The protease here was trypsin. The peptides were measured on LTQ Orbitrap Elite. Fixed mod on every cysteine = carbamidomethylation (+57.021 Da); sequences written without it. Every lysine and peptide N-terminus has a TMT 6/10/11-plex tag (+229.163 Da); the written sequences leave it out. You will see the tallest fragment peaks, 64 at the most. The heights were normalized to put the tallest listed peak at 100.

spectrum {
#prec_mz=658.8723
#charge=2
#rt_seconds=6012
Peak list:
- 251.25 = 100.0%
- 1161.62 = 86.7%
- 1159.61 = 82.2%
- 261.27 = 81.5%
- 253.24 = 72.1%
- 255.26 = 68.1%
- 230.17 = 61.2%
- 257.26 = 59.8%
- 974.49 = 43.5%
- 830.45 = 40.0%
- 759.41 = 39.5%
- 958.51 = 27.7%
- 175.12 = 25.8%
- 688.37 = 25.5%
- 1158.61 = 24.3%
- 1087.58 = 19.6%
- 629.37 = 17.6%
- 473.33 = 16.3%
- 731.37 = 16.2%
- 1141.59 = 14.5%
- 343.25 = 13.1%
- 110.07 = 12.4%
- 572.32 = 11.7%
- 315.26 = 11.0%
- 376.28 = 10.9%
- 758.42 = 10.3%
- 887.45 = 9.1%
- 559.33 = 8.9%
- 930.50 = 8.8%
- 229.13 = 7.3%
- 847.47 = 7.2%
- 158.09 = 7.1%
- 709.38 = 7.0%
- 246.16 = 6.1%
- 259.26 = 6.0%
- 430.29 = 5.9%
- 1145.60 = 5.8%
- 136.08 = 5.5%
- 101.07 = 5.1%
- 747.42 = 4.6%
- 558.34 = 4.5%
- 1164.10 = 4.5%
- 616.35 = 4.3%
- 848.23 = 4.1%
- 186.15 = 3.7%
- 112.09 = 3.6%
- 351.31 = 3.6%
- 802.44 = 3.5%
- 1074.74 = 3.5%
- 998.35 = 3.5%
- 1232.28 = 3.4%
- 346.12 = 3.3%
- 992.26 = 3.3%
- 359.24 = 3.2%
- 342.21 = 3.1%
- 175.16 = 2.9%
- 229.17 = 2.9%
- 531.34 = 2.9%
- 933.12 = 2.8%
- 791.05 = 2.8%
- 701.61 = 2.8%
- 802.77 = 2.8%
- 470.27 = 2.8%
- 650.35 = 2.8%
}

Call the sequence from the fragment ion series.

For the precursor at m/z 658.8723 in charge state 2+, the neutral mass is 1315.730 Da.

The y ladder begins at 19.018 (water plus a proton) and is read from the C-terminus:
y1 175.12: +156.10 = R
y2 246.16: +71.04 = A
y3 359.24: +113.08 = L/I
y5 558.34: +199.10 = maybe A + Q; order not shown
y6 629.37: +71.03 = A
y7 758.42: +129.05 = E
y8 887.45: +129.03 = E
y9 974.49: +87.04 = S
From the last y ion to the whole peptide (MH+): 342.25 = L/I with the terminal +229.16

In the b series, reading runs from the N-terminus and begins at a proton (1.007):
b1 343.25: +342.24 = L/I with the terminal +229.16
b2 430.29: +87.04 = S
b3 559.33: +129.04 = E
b4 688.37: +129.04 = E
b5 759.41: +71.04 = A
b6 830.45: +71.04 = A
b7 958.51: +128.06 = Q
Subtracting water and the last b ion from MH+: 340.22 = a stretch of undetermined residues

So the match is LSEEAAQLAR, and its mass works out to 1315.730 Da. Note that the steps do not separate L from I.

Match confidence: secure
Assigned peaks: [(101.07, "imm Q"), (112.09, "imm R-NH3"), (158.09, "y1-NH3"), (175.12, "y1"), (229.13, "y2-NH3"), (230.17, "intact tag"), (246.16, "y2"), (315.26, "a1"), (342.21, "y3-NH3"), (343.25, "b1"), (346.12, "int. SEE"), (359.24, "y3"), (430.29, "b2"), (470.27, "y4-NH3"), (531.34, "a3"), (558.34, "y5"), (559.33, "b3"), (629.37, "y6"), (688.37, "b4"), (758.42, "y7"), (759.41, "b5"), (830.45, "b6"), (887.45, "y8"), (930.50, "a7"), (958.51, "b7"), (974.49, "y9")]